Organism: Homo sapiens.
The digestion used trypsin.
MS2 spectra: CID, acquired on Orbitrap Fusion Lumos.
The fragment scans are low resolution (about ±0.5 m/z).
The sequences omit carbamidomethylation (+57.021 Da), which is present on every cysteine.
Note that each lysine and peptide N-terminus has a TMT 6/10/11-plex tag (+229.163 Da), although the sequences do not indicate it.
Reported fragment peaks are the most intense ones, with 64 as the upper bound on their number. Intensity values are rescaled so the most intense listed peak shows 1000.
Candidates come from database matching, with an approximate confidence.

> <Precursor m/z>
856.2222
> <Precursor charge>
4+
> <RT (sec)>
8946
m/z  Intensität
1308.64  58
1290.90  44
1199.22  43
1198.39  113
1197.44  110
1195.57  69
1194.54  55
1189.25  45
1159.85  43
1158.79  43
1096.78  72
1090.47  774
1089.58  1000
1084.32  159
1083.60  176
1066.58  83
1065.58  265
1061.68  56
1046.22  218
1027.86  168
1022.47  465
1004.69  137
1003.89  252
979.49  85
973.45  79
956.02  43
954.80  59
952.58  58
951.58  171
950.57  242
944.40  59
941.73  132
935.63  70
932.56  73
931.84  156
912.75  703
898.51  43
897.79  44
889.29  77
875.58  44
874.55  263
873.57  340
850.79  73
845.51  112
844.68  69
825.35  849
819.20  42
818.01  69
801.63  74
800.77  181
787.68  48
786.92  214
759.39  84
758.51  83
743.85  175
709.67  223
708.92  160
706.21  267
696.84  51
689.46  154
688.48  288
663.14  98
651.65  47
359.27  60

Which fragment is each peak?
359.27 [y3] | 651.65 [b8++] | 663.14 [b12+++] | 688.48 [y6] | 689.46 [y6 isotope] | 708.92 [b9++] | 743.85 [b14+++] | 758.51 [b5] | 786.92 [b15+++] | 845.51 [a6] | 873.57 [b6] | 897.79 [y13++] | 932.56 [y8-H2O] | 944.40 [b7] | 950.57 [y8] | 951.58 [y8 isotope] | 1003.89 [y15++] | 1065.58 [y9] | 1066.58 [y9 isotope] | 1083.60 [b23+++] | 1194.54 [y10]

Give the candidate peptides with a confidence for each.
LNTAEDAKDVIKEIEDFDSLEALR [0.99]

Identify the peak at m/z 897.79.
The peak at m/z 897.79 is y13++: the last 13 residues (KEIEDFDSLEALR), charge 2+.

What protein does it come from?
Ran GTPase-activating protein 1 (RANGAP1, P46060), residues 32 to 55.

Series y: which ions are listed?
y3, y6, y8, y9, y10, y13 and y15.